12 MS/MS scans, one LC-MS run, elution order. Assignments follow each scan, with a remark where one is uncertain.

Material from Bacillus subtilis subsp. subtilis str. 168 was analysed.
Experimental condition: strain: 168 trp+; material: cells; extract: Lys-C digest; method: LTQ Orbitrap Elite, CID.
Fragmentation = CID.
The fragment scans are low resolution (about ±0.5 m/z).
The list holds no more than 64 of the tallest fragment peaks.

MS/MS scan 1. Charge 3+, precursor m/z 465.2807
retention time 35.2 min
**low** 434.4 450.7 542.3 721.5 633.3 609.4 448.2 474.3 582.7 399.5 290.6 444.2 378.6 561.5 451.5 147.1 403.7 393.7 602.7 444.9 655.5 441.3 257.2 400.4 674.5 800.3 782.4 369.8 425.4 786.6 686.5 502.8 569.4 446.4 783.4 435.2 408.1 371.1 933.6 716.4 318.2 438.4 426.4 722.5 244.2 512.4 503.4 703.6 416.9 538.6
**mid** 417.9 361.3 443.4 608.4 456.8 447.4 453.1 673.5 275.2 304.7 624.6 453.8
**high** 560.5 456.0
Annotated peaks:
147.1,y1 +K
275.2,y2 +K
673.5,y6
786.6,y7 +I
608.4,b5
304.7,b5^2
721.5,b6 +I
361.3,b6^2
417.9,b7^2 +L
933.6,b8 +V
624.6,b11^2 +ADK
443.4,a4 or y4-H2O
560.5,y5 or b10^2
609.4,b5 iso1
674.5,y6 iso1
722.5,b6 iso1
Putative IDs:
- (carb)-IRASHILVADKK (0.85)
PTMs: carbamylation on the N-terminus
Molecular formula: C61H108N20O17

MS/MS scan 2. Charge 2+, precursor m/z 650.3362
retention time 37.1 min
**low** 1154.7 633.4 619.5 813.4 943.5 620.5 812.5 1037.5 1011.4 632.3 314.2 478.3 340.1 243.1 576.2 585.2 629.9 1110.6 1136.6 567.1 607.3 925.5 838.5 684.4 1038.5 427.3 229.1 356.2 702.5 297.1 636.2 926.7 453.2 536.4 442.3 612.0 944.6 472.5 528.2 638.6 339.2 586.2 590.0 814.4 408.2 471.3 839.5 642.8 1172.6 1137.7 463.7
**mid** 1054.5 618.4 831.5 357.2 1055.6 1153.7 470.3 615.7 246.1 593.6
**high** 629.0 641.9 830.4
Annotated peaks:
246.1,y2 +VK
618.4,y5 +RSE
830.4,y7 +PD
943.5,y8 +L
593.6,y10^2 +NQ
229.1,b2 +(carb)-AN
357.2,b3 +Q
470.3,b4 +L
838.5,b7 +PDR
1054.5,b9 +SE
1153.7,b10 +V
812.5,y7-H2O
813.4,y7-NH3
340.1,b3-NH3
453.2,b4-NH3
1037.5,b9-NH3
1136.6,b10-NH3
471.3,b4 iso1
619.5,y5 iso1
814.4,y7-NH3 iso1
831.5,y7 iso1
839.5,b7 iso1
944.6,y8 iso1
1038.5,b9-NH3 iso1
1055.6,b9 iso1
1137.7,b10-NH3 iso1
1154.7,b10 iso1
Putative IDs:
- (carb)-ANQLPDRSEVK (0.85)
PTMs: carbamylation on the N-terminus
Molecular formula: C53H90N18O20

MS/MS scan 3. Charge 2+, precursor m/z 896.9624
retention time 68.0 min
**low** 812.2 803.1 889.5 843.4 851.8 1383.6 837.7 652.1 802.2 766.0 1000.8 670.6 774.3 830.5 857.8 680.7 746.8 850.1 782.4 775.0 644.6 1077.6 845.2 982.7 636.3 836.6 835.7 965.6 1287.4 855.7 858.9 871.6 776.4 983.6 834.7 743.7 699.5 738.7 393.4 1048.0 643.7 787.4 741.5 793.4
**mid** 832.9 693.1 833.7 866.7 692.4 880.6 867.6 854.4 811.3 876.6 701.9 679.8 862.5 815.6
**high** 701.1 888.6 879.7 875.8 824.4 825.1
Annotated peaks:
393.4,y3 +FVK
636.3,y6 +GAD
1077.6,y11
701.1,b13^2
824.4,b15^2 +FV
776.4,y8-H2O
699.5,b5-NH3
811.3,b6-H2O
1383.6,b13-NH3
812.2,b6-H2O iso1
Putative IDs:
- (carb)-ERAC(cam)RLAVSAGADFVK (0.30)

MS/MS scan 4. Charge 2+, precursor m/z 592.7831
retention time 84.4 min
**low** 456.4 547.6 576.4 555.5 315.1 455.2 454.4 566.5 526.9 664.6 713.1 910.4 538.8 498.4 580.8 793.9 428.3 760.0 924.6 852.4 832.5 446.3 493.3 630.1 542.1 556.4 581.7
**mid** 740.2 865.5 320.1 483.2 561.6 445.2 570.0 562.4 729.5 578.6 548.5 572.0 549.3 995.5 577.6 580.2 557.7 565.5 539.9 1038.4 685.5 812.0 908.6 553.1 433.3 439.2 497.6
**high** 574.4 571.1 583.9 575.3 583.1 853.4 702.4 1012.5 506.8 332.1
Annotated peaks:
332.1,y3 +GQK
445.2,y4 +I
574.4,y5 +E
702.4,y6 +Q
865.5,y7 +Y
433.3,y7^2
1012.5,y8 +F
506.8,y8^2
320.1,b2 +(carb)-EF
483.2,b3 +Y
740.2,b5 +QE
853.4,b6 +I
910.4,b7 +G
1038.4,b8 +Q
315.1,y3-NH3
428.3,y4-NH3
995.5,y8-NH3
455.2,a3
583.9,precursor-H2O^2
446.3,y4 iso1
Putative IDs:
- (carb)-EFYQEIGQK (0.90)
PTMs: carbamylation on the N-terminus
Molecular formula: C53H77N13O18

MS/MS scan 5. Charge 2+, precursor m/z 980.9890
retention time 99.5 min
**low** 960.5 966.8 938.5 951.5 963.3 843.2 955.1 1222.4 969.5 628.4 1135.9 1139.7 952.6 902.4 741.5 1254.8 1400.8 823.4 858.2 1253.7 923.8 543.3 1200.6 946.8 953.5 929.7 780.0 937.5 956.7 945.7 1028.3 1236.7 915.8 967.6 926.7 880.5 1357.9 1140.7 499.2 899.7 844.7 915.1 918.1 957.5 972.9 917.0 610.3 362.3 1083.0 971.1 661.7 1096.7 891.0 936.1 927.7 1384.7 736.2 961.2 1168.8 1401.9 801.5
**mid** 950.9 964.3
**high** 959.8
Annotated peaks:
628.4,y6
741.5,y7 +I
969.5,y9 +GK(carb)
1139.7,y11 +GI
1253.7,y12 +N
1400.8,y13 +F
951.5,y9-H2O
543.3,b6-H2O
1140.7,y11 iso1
1401.9,y13 iso1
Putative IDs:
- DSASSIFNGIGK(carb)IEHGASK (0.35)

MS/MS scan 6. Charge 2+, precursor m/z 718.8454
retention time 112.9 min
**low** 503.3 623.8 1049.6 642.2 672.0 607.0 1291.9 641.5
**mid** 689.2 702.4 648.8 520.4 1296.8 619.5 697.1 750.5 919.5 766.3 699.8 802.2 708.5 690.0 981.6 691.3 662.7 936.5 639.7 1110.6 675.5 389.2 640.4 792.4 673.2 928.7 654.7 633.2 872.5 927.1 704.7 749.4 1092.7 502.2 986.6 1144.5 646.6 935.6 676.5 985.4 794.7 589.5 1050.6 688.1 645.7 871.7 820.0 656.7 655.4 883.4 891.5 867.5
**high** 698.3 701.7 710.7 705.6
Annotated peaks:
749.4,y6
935.6,y7 +W
589.5,y9^2 +EL
389.2,b3 +(carb)-ESE
502.2,b4 +L
688.1,b5 +W
802.2,b6 +N
710.7,precursor-NH3^2
Putative IDs:
- (carb)-ESELWNQNVFK (0.30)

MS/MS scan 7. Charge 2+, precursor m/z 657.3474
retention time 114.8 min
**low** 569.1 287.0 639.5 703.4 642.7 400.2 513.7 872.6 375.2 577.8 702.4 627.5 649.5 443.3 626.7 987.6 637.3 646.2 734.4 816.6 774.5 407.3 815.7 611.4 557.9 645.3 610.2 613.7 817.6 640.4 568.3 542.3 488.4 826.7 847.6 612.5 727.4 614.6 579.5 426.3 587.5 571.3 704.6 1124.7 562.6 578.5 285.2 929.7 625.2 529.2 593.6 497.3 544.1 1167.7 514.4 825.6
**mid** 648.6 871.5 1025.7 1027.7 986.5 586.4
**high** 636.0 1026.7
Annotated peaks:
407.3,y3 +FLK
627.5,y5 +GY
774.5,y6 +F
871.5,y7 +P
986.5,y8 +D
557.9,y9^2 +K
586.4,y10^2 +G
443.3,b4
648.6,precursor-H2O^2
872.6,y7 iso1
987.6,y8 iso1
Putative IDs:
- (carb)-VGKDPFGYFLK (0.85)
PTMs: carbamylation on the N-terminus
Molecular formula: C64H92N14O16

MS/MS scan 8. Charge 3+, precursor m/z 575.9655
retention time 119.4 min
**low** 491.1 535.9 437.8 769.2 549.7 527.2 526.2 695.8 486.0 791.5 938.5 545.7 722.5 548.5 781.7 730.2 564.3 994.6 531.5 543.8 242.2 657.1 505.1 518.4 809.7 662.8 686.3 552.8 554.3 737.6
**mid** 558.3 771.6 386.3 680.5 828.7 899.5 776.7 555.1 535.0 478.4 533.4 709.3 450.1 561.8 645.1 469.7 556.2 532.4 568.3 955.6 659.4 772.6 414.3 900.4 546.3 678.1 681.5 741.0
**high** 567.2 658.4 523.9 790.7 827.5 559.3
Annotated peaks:
567.2,y4
680.5,y5 +I
827.5,y6 +F
414.3,y6^2
955.6,y7 +Q
478.4,y7^2
535.0,y8^2 +I
658.4,b5
771.6,b6 +I
386.3,b6^2
899.5,b7 +Q
523.9,b8^2 +F
645.1,b10^2 +IE
790.7,b12^2 +QY
938.5,y7-NH3
781.7,b12-H2O^2
568.3,y4 iso1
659.4,b5 iso1
681.5,y5 iso1
772.6,b6 iso1
900.4,b7 iso1
Putative IDs:
- (cam)-RDESIIQFIEQYK (0.70)

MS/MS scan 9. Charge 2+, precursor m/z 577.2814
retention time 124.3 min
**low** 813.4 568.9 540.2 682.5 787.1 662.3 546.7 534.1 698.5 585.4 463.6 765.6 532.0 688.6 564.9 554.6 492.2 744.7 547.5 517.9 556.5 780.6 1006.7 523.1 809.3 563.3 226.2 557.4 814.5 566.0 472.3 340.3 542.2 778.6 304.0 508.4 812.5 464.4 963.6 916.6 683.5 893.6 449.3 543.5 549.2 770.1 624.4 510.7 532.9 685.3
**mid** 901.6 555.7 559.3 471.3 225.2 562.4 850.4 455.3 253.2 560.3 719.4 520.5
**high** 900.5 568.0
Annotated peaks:
492.2,y4
719.4,y6 +NI
850.4,y7 +M
963.6,y8 +I
549.2,b4
662.3,b5 +I
568.0,precursor-H2O^2
Putative IDs:
- (carb)-FIMNIETDK (0.50)

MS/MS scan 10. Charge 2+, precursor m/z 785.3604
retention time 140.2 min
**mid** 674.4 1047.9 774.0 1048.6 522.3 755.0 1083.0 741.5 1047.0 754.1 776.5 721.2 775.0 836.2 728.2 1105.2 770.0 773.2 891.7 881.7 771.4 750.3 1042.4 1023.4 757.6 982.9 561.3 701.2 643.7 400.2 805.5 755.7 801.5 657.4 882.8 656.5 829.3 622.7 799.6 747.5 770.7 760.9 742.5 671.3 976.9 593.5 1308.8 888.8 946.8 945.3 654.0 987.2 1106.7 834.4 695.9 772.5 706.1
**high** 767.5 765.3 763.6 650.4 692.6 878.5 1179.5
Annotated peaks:
522.3,y4
650.4,y6 +GA
765.3,y7 +D
878.5,y8 +L
692.6,b6
805.5,b7 +L
1179.5,b11
561.3,b5-H2O
674.4,b6-H2O
776.5,precursor-H2O^2
Putative IDs:
- (carb)-GFTETLLDGAMEDK (0.85)
PTMs: carbamylation on the N-terminus
Molecular formula: C66H104N16O26S

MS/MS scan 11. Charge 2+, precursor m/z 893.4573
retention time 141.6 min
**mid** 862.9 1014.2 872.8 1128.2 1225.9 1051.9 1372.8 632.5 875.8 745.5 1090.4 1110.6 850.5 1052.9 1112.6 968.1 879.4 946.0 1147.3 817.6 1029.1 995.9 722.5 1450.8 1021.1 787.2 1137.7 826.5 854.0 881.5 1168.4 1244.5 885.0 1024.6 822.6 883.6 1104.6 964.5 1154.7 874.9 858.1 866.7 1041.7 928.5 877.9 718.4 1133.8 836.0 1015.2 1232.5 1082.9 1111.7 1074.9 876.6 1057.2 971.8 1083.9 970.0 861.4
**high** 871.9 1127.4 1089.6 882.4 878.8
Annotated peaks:
632.5,y6
745.5,y7 +I
882.4,y8 +H
1110.6,y10 +DL
1225.9,y11 +D
1372.8,y12 +F
722.5,y13^2 +A
787.2,y14^2 +E
1041.7,b9
1154.7,b10 +I
883.6,y8 iso1
1111.7,y10 iso1
Putative IDs:
- (carb)-GIEAFDDLHITLVGDK (0.65)

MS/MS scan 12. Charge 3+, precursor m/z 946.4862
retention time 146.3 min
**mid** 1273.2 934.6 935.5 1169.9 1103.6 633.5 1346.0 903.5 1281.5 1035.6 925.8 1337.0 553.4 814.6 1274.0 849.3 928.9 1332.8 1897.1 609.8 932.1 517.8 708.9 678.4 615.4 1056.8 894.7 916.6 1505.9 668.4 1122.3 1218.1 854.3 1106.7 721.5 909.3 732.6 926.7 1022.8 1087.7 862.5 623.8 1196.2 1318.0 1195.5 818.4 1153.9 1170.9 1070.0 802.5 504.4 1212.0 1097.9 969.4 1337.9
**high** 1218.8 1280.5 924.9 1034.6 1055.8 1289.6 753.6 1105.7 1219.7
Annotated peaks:
504.4,y5
633.5,y6 +E
732.6,y7 +V
1055.8,y10 +IPL
1169.9,y11 +N
1332.8,y12 +Y
1273.2,y24^2
1034.6,b9
1105.7,b10 +A
553.4,b10^2
1505.9,b14
753.6,b14^2
1318.0,b24^2
615.4,y6-H2O
1087.7,b10-H2O
1035.6,b9 iso1
1056.8,y10 iso1
1106.7,b10 iso1
1170.9,y11 iso1
Putative IDs:
- (carb)-YSGARDELVAISEAYNIPLVETQAGK (0.75)